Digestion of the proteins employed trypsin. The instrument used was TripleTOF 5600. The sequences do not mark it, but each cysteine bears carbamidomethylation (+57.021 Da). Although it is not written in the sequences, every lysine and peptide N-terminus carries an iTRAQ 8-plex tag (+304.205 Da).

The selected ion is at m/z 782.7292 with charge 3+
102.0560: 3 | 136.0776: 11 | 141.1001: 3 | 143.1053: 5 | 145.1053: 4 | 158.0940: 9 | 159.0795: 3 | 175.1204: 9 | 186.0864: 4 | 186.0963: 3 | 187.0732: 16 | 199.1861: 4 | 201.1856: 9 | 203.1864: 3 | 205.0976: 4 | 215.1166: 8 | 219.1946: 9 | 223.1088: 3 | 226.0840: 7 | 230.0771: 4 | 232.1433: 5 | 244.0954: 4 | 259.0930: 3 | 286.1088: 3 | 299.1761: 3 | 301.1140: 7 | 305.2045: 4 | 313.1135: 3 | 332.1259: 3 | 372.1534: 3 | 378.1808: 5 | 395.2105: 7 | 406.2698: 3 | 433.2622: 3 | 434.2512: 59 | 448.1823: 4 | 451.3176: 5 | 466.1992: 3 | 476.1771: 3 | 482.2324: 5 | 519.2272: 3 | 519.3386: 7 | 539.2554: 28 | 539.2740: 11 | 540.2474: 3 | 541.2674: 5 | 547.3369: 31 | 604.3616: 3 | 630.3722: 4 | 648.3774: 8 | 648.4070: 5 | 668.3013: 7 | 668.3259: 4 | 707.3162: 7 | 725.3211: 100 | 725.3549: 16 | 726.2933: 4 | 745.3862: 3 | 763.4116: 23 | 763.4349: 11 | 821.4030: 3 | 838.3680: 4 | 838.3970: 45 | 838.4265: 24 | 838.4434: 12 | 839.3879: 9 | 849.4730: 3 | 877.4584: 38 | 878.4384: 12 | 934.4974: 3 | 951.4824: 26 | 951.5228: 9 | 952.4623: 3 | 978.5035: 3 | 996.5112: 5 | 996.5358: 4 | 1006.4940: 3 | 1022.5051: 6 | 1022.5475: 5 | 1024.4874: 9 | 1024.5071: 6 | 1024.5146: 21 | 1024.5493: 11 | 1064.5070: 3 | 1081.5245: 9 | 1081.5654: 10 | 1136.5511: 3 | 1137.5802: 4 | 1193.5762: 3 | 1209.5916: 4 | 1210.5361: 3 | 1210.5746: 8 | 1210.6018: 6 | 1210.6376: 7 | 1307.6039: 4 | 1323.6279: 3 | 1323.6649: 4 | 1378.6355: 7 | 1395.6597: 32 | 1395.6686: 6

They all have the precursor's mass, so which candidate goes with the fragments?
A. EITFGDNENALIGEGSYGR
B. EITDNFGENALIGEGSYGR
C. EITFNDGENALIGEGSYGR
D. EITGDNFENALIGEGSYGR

B: EITDNFGENALIGEGSYGR.

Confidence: 0.99
Labelled peaks:
y1+	175.12
y2+	232.14
y3+	395.21
y4+	482.23
y5+	539.26
y6+	668.30
y7+	725.32
y8+	838.40
y9+	951.48
y11+	1136.55
b1+	434.25
b2+	547.34
b3+	648.38
b4+	763.41
b5+	877.46
b6+	1024.51
b7+	1081.57
b8+	1210.60
b10+	1395.67
y1-NH3+	158.09
y2-NH3+	215.12
y3-NH3+	378.18
y7-H2O+	707.32
b3-H2O+	630.37
b7-NH3+	1064.51
b8-NH3+	1193.58
b9-NH3+	1307.60
b10-NH3+	1378.64
a2+	519.34
internal NA	186.09
internal FG	205.10
internal DN	230.08
internal GEN	301.11
internal GENA	372.15
internal NFGE	448.18
imm. E	102.06
imm. Y	136.08